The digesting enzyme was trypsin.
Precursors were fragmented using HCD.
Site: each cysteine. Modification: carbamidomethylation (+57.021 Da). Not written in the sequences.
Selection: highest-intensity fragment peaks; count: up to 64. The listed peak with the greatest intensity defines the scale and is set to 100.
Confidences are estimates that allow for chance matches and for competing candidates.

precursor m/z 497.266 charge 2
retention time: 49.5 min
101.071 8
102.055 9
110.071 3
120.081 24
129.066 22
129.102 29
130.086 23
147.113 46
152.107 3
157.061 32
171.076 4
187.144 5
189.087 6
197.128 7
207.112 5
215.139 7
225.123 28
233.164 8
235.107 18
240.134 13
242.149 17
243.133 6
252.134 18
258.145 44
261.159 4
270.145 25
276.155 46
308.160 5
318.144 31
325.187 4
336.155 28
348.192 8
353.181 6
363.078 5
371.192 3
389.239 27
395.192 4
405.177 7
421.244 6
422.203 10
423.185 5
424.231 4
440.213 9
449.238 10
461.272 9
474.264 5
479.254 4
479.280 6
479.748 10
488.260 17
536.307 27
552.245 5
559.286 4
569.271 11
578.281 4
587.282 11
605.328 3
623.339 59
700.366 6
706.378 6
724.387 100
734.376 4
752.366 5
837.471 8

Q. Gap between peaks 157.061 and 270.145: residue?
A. Here the gap is 113.084, a match for leucine or isoleucine (L/I) with its residue mass of 113.084.

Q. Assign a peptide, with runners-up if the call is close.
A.
* (fo)-QLTSFIEK [fairly confident]

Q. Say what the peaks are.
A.
m/z 101.071: Imm-Q
m/z 102.055: Imm-E
m/z 120.081: Imm-F
m/z 129.066: a(1)
m/z 129.102: y(1)-H2O
m/z 130.086: y(1)-NH3
m/z 147.113: y(1)
m/z 157.061: b(1)
m/z 171.076: TS-H2O internal
m/z 187.144: LT-CO internal
m/z 189.087: TS internal
m/z 197.128: LT-H2O internal
m/z 207.112: SF-CO internal
m/z 215.139: LT internal
m/z 225.123: IE-H2O internal
m/z 233.164: FI-CO internal
m/z 235.107: SF internal
m/z 242.149: a(2)
m/z 243.133: IE internal
m/z 252.134: b(2)-H2O
m/z 258.145: y(2)-H2O
m/z 261.159: FI internal
m/z 270.145: b(2)
m/z 276.155: y(2)
m/z 318.144: TSF-H2O internal
m/z 336.155: TSF internal
m/z 348.192: SFI internal
m/z 353.181: b(3)-H2O
m/z 371.192: b(3)
m/z 389.239: y(3)
m/z 440.213: b(4)-H2O
m/z 449.238: LTSF internal
m/z 488.260: precursor-H2O(2+)
m/z 536.307: y(4)
m/z 587.282: b(5)-H2O
m/z 605.328: y(5)-H2O
m/z 623.339: y(5)
m/z 700.366: b(6)-H2O
m/z 706.378: y(6)-H2O
m/z 724.387: y(6)
m/z 837.471: y(7)

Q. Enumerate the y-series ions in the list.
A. y1, y2, y3, y4, y5, y6 and y7.

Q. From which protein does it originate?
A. Vitamin D-binding protein (Gc, P21614), residues 395 to 402.

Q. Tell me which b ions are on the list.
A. b1, b2 and b3.